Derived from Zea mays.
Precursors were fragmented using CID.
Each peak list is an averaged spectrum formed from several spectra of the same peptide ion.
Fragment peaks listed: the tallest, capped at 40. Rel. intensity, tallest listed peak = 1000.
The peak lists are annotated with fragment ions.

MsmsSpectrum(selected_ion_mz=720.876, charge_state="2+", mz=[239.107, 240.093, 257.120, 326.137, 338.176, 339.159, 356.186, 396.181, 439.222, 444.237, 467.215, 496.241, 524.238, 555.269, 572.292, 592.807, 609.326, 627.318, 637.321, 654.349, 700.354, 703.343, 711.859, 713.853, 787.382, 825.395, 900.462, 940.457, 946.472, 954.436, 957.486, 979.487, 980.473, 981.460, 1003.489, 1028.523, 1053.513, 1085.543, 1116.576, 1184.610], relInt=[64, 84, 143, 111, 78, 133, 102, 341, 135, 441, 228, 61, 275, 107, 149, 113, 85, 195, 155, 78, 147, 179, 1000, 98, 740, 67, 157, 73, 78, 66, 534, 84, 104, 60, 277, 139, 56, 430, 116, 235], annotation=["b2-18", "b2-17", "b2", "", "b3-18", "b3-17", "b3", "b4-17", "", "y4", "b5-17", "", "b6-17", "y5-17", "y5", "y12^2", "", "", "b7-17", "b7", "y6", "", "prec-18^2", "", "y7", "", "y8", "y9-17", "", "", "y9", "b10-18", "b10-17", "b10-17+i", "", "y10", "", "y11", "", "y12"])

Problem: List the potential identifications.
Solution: QQVGAGISQQPEAK (prob. 99%)